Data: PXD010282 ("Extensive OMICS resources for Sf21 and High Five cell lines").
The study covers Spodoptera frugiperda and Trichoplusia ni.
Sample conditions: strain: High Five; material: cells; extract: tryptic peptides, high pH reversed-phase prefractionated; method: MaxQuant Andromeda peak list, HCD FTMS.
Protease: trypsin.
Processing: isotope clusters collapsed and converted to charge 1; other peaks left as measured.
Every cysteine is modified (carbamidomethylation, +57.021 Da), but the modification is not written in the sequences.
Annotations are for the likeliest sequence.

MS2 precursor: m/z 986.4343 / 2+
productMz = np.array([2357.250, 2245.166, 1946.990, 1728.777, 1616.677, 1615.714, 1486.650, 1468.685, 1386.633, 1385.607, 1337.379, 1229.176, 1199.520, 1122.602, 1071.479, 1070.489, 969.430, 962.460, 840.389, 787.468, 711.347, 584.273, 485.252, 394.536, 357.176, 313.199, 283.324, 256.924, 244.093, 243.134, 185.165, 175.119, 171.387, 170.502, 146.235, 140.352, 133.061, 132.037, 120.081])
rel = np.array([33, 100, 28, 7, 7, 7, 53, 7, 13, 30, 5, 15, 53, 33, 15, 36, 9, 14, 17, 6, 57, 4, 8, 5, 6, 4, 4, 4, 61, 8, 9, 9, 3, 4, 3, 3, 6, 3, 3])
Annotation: 175.119 y1+ +R, 485.252 y3+ +YF, 711.347 y5+ +PE, 840.389 y6+ +E, 969.430 y7+ +E, 1070.489 y8+ +T, 1199.520 y9+ +E, 1385.607 y10+ +W, 1486.650 y11+ +T, 1615.714 y12+ +E, 1728.777 y13+ +L, 244.093 b2+ +DQ, 357.176 b3+ +L, 243.134 LE internal, 120.081 immonium F
Best hit: DQLETWETEEPEYFR 99%
Molecular formula: C88H122N20O32; Calculated mass: 1970.8534 Da; Matched intensity: 52%; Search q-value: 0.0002; Species: Trichoplusia ni; Precursor neutral mass: 1970.854 Da